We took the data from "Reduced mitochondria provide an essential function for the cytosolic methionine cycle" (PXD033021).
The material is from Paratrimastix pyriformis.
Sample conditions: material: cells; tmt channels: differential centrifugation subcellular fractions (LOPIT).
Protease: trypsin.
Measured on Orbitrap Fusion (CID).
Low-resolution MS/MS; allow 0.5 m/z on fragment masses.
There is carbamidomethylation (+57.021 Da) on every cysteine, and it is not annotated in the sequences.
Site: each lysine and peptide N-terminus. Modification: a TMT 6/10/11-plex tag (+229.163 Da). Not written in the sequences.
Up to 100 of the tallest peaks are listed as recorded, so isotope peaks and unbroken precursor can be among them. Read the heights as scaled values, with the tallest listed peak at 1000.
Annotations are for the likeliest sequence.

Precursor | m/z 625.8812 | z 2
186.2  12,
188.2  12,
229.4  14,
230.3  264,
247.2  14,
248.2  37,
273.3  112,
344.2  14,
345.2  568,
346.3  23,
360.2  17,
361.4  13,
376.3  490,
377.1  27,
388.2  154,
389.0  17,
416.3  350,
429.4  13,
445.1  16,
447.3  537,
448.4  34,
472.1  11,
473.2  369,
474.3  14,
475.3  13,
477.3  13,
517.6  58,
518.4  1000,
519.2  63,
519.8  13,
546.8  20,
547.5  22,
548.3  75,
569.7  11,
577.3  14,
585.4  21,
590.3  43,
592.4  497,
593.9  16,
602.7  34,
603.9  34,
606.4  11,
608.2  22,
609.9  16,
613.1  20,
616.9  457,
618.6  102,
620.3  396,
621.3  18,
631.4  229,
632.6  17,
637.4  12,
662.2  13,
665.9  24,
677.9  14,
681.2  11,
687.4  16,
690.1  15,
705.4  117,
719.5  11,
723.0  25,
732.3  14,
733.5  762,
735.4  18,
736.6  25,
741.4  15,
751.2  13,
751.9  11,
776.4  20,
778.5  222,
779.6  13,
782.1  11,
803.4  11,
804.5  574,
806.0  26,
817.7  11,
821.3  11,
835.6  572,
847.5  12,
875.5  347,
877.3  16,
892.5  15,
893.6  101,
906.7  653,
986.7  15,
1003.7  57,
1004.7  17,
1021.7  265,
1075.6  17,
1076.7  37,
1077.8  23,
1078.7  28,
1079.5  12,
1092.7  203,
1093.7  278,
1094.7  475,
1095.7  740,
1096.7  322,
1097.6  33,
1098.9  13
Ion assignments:
376.3 y1 +K
447.3 y2 +A
518.4 y3 +A
631.4 y4 +I
778.5 y5 +F
835.6 y6 +G
906.7 y7 +A
345.2 b1 +D
416.3 b2 +A
473.2 b3 +G
620.3 b4 +F
733.5 b5 +I
804.5 b6 +A
875.5 b7 +A
388.2 a2
705.4 a5
616.9 precursor-H2O(2+)
448.4 y2 M+1
474.3 b3 M+1
519.2 y3 M+1
621.3 b4 M+1
632.6 y4 M+1
779.6 y5 M+1
Suggested sequence: DAGFIAAK
P(correct): 0.99
Modifications: only the fixed ones; Chemical formula: C52[13C]8H97N11[15N]2O15; Error: +3.4 ppm; Protein: Pyrophosphate:fructose 6-phosphate phosphotransferase (PAPYR_7759, A0ABQ8UHM6); Species: Paratrimastix pyriformis